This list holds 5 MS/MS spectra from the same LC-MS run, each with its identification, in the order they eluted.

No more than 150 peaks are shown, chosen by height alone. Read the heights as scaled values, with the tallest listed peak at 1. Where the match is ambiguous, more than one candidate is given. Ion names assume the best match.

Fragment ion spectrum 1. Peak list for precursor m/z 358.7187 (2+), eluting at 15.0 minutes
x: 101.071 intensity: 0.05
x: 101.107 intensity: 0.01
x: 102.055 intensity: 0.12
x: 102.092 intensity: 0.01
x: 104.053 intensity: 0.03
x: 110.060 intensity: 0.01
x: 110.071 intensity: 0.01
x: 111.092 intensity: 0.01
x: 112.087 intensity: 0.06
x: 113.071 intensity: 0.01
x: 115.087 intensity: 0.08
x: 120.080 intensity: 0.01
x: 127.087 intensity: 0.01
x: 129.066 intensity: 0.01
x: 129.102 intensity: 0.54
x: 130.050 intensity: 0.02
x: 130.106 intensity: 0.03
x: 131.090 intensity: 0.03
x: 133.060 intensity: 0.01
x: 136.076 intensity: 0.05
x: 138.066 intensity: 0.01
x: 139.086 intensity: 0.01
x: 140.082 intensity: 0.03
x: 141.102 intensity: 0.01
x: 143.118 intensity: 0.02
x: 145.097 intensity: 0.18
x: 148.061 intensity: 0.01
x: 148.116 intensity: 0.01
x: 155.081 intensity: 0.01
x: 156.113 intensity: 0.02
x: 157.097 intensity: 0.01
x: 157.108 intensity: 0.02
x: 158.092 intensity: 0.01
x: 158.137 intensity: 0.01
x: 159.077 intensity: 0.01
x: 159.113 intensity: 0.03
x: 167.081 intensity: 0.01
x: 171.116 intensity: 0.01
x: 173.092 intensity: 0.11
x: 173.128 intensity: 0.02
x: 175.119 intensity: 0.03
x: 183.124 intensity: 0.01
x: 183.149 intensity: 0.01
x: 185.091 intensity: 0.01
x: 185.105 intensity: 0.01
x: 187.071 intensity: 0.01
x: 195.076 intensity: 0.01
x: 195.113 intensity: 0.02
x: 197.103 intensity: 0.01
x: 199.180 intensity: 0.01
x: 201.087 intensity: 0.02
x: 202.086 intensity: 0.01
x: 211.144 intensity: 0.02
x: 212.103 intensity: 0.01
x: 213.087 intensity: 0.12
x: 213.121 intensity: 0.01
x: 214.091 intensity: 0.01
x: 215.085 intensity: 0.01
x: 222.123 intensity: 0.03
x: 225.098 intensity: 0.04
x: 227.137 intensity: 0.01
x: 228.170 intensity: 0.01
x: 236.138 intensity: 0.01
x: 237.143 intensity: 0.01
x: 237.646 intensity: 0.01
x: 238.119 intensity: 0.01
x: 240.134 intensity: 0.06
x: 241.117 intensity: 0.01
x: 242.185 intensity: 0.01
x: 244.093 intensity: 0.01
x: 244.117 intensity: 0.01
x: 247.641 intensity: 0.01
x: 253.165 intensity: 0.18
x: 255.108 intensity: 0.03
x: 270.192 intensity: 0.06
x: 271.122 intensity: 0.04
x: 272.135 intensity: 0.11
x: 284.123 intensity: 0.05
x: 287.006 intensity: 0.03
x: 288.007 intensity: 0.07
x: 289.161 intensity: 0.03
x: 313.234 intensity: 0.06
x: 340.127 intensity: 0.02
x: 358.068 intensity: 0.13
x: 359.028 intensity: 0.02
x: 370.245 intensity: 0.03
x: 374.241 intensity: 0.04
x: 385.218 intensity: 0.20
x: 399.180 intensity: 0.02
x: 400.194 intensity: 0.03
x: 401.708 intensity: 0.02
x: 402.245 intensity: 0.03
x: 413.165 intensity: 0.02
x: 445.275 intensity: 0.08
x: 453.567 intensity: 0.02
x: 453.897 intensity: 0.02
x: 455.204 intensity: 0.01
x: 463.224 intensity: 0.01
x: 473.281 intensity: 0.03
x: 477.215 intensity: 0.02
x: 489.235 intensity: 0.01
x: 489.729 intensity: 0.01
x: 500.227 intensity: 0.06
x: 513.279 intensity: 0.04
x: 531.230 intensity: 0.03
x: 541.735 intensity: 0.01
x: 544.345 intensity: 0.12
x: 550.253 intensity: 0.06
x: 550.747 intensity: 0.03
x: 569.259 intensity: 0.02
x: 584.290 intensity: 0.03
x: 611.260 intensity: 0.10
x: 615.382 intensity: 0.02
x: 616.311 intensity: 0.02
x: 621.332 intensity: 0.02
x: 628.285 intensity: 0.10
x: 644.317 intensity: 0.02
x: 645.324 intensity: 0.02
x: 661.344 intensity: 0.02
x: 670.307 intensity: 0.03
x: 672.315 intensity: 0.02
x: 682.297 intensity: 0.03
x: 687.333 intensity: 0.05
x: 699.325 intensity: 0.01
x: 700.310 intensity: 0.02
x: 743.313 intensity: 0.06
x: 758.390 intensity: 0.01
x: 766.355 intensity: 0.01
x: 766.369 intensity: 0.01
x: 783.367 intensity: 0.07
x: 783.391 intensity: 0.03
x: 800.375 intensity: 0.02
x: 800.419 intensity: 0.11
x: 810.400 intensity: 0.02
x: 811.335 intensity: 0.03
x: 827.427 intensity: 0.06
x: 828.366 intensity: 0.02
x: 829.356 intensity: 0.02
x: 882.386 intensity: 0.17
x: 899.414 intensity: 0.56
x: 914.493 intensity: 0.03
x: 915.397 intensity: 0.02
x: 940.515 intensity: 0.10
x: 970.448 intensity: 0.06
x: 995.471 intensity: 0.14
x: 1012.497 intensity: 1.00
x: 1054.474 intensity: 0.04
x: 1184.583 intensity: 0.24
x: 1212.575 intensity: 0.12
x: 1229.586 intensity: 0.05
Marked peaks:
mz,ion
129.102,y1-H2O
145.097,a2
544.345,y6
173.092,b2
445.275,y5
374.241,y4
130.106,y1-H2O isotope
615.382,y7
155.081,b2-H2O
101.107,K immonium
242.185,y2-H2O
Potential peptides:
#1 TAVAGGIK - 0.90
Cleavages seen: 4 of 7
Residues the ladder does not order: G5-K8

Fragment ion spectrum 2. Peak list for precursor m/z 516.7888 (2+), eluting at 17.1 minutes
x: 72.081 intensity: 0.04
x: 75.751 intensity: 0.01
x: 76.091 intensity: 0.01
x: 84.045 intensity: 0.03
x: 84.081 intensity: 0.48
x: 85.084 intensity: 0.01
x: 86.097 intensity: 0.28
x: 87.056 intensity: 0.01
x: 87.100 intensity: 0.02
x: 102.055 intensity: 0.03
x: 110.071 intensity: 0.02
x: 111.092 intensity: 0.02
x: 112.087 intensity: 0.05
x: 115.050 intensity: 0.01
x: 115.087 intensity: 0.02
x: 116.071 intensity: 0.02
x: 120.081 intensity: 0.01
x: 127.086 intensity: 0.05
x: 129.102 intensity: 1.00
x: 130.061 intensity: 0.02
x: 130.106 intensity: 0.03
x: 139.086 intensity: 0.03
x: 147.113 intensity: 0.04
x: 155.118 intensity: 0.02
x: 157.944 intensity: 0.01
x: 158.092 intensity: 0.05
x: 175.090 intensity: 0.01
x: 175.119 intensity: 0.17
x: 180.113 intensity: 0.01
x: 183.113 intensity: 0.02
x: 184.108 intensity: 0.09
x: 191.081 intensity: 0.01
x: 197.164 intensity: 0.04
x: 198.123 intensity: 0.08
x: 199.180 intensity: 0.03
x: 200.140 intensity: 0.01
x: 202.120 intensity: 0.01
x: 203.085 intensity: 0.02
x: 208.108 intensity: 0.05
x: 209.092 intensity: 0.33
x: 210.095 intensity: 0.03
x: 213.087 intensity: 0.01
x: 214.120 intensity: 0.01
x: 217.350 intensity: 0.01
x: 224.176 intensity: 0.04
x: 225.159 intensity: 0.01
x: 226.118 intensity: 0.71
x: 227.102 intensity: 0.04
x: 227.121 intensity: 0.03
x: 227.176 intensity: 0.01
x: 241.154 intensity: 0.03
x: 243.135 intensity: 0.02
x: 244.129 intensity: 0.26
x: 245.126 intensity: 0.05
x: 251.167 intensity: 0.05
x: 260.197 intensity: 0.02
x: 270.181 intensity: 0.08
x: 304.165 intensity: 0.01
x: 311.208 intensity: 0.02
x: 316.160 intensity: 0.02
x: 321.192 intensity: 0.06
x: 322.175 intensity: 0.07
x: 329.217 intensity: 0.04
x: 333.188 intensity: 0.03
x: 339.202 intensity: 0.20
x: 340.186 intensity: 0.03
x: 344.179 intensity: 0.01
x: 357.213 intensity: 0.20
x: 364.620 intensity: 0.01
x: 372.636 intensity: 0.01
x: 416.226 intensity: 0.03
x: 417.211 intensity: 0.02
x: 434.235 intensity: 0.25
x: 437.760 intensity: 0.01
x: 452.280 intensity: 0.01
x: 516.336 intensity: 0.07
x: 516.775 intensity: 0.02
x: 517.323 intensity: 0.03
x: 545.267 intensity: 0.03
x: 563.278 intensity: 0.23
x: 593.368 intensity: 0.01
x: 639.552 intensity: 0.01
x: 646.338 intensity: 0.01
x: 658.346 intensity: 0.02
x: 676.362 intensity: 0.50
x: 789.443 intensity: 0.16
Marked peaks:
mz,ion
226.118,b2-H2O
676.362,y6
84.081,K-NH3 immonium
86.097,L/I immonium
244.129,b2
434.235,y4
563.278,y5
339.202,b3-H2O
357.213,b3
175.119,y1
789.443,y7
245.126,y2-NH3
112.087,R-NH3 immonium
158.092,y1-NH3
227.102,b2-NH3
329.217,a3
545.267,y5-H2O
227.121,b2-H2O isotope
416.226,y4-H2O
102.055,E immonium
199.180,IL-CO internal
340.186,b3-NH3
84.045,E-H2O immonium
333.188,y3
87.100,L/I immonium isotope
417.211,y4-NH3
658.346,y6-H2O
243.135,LE internal
316.160,y3-NH3
227.176,IL internal
85.084,K-NH3 immonium isotope
344.179,LET internal
Potential peptides:
#1 DKILETASR - 0.99
Cleavages seen: 6 of 8
Residues the ladder does not order: D1-K2, A7-S8

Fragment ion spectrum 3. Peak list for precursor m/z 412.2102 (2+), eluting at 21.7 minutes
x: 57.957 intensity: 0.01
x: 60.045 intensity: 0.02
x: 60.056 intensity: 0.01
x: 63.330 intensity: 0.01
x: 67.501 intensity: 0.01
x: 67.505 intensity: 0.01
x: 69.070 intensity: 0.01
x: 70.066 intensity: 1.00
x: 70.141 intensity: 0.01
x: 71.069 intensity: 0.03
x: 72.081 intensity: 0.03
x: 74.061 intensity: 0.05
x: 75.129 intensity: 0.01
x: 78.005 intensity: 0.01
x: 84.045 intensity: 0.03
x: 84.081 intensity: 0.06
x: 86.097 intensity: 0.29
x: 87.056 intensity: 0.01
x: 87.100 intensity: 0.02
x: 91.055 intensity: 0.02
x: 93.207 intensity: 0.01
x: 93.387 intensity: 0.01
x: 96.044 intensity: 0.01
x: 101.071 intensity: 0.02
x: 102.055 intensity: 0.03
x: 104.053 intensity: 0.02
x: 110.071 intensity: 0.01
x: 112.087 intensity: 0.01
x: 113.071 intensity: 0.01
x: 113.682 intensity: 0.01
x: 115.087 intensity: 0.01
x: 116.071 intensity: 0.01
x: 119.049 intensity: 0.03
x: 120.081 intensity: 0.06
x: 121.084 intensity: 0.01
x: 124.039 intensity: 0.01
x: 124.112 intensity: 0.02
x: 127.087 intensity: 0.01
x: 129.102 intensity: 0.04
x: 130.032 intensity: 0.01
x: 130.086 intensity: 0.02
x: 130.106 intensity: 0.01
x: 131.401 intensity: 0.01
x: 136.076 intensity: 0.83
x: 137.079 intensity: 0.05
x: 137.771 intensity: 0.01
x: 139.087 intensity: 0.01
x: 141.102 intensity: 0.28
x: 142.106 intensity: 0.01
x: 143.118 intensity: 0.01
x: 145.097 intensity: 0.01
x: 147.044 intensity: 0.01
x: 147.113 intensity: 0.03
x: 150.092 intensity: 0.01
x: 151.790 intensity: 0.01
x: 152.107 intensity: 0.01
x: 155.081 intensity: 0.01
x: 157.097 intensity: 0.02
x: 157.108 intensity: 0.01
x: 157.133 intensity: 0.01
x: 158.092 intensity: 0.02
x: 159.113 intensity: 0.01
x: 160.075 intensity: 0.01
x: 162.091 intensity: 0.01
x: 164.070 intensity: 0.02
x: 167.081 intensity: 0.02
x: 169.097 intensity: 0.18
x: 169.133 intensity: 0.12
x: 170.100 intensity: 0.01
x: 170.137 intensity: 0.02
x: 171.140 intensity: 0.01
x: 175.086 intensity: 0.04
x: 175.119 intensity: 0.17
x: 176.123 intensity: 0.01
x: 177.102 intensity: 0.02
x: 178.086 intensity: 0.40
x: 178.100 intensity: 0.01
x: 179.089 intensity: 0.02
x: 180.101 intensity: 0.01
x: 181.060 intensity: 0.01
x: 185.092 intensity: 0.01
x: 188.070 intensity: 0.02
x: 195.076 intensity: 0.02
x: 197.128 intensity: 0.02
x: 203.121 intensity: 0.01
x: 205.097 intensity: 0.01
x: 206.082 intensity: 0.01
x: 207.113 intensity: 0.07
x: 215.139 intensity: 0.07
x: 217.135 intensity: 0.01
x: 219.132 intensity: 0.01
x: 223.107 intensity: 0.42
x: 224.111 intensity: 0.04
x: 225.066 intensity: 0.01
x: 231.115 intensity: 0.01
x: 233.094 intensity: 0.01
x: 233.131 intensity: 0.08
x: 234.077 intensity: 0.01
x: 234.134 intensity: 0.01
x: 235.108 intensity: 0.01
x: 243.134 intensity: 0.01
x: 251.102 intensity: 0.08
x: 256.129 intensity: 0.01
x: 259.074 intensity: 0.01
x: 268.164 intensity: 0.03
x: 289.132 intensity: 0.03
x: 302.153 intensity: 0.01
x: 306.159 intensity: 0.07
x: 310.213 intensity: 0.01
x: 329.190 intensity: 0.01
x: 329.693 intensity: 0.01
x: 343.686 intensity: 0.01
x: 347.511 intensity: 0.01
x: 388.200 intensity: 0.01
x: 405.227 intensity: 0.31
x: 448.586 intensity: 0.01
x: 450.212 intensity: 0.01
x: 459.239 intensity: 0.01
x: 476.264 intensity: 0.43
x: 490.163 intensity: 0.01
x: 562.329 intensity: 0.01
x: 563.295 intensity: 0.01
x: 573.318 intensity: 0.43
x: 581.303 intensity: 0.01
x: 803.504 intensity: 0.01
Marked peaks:
mz,ion
70.066,P immonium
136.076,Y immonium
573.318,y5
476.264,y4
223.107,a2
405.227,y3
141.102,PA-CO internal
169.097,PA internal
175.119,y1
251.102,b2
306.159,y2
137.079,Y immonium isotope
224.111,a2 isotope
289.132,y2-NH3
268.164,PAV internal
72.081,V immonium
71.069,P immonium isotope
167.081,SP-H2O internal
158.092,y1-NH3
60.045,S immonium
104.053,M immonium
157.097,SP-CO internal
112.087,R-NH3 immonium
142.106,PA-CO internal isotope
170.100,PA internal isotope
203.121,VM-CO internal
185.092,SP internal
256.129,SPA internal
157.108,y1-H2O
176.123,y1 isotope
388.200,y3-NH3
459.239,y4-NH3
233.094,b2-H2O
302.153,AVM internal
231.115,VM internal
Potential peptides:
#1 YSPAVMR - 0.98
Cleavages seen: 5 of 6
Residues the ladder does not order: Y1-S2

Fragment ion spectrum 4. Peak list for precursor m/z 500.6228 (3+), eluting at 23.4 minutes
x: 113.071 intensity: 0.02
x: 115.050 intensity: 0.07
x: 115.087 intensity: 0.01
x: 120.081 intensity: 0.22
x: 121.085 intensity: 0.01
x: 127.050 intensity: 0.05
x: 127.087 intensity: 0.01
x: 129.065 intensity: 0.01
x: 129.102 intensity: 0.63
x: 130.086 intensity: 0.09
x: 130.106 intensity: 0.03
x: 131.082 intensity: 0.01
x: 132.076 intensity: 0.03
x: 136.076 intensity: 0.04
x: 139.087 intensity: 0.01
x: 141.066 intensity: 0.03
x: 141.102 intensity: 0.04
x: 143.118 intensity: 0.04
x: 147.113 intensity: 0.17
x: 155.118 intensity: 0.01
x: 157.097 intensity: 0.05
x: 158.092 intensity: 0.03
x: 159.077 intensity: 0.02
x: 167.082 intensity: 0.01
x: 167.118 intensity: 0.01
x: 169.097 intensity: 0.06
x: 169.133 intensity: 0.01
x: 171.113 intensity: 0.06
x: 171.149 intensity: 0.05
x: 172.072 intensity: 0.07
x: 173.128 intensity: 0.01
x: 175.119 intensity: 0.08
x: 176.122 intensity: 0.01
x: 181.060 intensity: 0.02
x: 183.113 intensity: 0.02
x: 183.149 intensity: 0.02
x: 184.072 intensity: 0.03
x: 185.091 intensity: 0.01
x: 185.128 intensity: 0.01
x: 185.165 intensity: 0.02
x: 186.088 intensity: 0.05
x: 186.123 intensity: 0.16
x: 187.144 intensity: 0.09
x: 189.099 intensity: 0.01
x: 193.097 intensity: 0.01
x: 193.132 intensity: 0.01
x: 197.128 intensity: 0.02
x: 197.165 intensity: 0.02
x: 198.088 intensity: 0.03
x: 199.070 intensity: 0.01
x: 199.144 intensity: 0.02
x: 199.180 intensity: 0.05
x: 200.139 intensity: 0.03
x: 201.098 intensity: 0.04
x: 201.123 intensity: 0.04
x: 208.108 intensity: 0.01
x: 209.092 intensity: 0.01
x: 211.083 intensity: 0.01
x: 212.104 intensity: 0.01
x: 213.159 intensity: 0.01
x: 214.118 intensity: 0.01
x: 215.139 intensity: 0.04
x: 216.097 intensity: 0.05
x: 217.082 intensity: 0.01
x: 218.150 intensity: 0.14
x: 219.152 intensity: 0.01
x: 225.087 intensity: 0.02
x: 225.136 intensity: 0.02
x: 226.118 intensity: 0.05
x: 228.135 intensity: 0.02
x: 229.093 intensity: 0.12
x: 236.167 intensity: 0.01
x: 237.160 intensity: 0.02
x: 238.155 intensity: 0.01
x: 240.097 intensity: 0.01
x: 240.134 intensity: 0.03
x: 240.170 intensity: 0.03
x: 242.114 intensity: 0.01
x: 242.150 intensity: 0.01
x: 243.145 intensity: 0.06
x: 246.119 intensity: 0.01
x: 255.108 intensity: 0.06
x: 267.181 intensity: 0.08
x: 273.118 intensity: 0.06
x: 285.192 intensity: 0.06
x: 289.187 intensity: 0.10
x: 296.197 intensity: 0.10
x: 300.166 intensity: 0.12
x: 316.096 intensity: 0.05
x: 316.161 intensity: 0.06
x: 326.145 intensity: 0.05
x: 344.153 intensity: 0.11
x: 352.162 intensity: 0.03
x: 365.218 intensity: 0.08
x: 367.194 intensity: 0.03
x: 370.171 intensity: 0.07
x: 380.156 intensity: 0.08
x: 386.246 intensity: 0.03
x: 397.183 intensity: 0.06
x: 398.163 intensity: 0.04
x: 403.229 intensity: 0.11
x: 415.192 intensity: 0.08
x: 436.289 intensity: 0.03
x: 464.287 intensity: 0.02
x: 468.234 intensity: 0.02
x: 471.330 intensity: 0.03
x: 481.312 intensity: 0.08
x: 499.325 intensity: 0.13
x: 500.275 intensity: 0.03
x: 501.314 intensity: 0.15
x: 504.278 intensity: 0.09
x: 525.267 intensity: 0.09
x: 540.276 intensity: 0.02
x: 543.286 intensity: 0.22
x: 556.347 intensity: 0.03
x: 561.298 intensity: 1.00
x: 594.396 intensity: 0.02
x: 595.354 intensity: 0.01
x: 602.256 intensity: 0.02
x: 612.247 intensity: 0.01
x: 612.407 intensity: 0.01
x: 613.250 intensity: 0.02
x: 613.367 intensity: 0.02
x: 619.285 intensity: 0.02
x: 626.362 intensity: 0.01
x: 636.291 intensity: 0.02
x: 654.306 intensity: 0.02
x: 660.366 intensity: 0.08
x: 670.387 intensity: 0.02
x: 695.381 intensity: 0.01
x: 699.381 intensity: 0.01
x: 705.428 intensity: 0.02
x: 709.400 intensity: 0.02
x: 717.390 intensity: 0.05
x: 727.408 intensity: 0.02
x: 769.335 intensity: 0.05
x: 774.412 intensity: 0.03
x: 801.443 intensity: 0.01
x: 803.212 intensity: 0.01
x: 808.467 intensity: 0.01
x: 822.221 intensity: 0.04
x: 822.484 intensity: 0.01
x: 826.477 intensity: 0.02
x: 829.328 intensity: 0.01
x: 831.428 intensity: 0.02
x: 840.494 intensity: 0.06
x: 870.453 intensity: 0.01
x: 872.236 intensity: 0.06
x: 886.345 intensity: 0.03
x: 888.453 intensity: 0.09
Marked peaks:
mz,ion
561.298,y6
129.102,y1-H2O
543.286,y6-H2O
147.113,y1
186.123,b2
218.150,y2
229.093,GGGG internal
344.153,GTNA internal
403.229,y4
289.187,y3
130.086,y1-NH3
187.144,TI-CO internal
888.453,y11
504.278,y5
267.181,b3-H2O
481.312,b5-H2O
660.366,y7
115.050,GG internal
172.072,GGG internal
285.192,b3
273.118,GTN internal
171.113,IG internal
255.108,GTN-H2O internal
840.494,b10
169.097,b2-NH3
717.390,y8
186.088,NA internal
157.097,GV internal
216.097,TN internal
215.139,TI internal
143.118,IG-CO internal
201.123,y2-NH3
158.092,NA-CO internal
141.066,GT-H2O internal
774.412,y9
200.139,y2-H2O
198.088,TN-H2O internal
130.106,y1-H2O isotope
831.428,y10
159.077,GT internal
228.135,IGG internal
197.128,TI-H2O internal
594.396,b6-H2O
131.082,GT-CO internal
214.118,GGV internal
612.407,b6
219.152,y2 isotope
822.484,b10-H2O
699.381,y8-H2O
Potential peptides:
#1 GKVTIIGGGGVGTNAAK - 0.99
Cleavages seen: 13 of 16
Residues the ladder does not order: G1-K2, T4-I6

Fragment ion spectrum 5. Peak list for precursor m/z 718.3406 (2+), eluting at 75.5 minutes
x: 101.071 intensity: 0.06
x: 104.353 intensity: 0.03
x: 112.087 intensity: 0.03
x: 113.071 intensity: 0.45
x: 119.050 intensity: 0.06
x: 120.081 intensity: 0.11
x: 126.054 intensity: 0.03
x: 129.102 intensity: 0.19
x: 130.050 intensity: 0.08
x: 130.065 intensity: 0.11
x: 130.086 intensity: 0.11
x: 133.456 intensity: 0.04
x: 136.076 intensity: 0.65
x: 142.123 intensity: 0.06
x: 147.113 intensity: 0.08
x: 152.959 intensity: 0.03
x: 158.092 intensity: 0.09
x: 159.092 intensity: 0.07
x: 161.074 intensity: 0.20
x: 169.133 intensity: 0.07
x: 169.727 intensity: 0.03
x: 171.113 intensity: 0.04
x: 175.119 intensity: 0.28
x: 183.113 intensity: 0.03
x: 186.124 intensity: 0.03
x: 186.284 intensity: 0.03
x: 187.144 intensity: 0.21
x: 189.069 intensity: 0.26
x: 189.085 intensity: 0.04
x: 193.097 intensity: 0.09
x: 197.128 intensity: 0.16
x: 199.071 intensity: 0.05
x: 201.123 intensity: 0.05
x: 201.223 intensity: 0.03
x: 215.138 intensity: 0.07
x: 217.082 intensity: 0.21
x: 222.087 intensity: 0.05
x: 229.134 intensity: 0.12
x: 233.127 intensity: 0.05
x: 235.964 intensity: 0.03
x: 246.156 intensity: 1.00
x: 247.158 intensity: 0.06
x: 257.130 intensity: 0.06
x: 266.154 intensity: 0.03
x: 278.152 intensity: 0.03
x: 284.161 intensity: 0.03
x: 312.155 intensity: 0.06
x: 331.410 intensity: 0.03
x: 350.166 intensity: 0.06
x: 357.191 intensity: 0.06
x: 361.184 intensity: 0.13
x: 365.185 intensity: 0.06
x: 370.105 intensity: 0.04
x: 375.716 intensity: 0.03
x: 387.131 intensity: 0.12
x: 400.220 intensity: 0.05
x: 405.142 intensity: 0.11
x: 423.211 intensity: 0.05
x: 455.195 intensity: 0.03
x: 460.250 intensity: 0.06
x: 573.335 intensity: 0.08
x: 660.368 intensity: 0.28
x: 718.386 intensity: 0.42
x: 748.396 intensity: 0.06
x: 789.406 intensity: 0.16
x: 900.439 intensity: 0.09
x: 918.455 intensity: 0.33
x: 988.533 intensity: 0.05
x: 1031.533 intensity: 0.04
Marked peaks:
mz,ion
246.156,y2
918.455,y8
660.368,y6
175.119,y1
189.069,b2
187.144,TI-CO internal
217.082,DT internal
161.074,a2
789.406,y7
197.128,TI-H2O internal
361.184,y3
387.131,b4-H2O
405.142,b4
158.092,y1-NH3
900.439,y8-H2O
573.335,y5
215.138,TI internal
460.250,y4
247.158,y2 isotope
201.123,SI internal
199.071,DT-H2O internal
189.085,DT-CO internal
1031.533,y9
183.113,SI-H2O internal
112.087,R-NH3 immonium
Potential peptides:
#1 GMDTIEESIVDAR - 0.99
Cleavages seen: 10 of 12
Residues the ladder does not order: G1-M2, D3-T4

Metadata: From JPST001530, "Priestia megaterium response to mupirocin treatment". Organism: Priestia megaterium NBRC 15308 = ATCC 14581. Conditions of this sample: strain: NBRC 15308 (ATCC 14581). Cleaved with trypsin. Acquisition instrument: Q Exactive.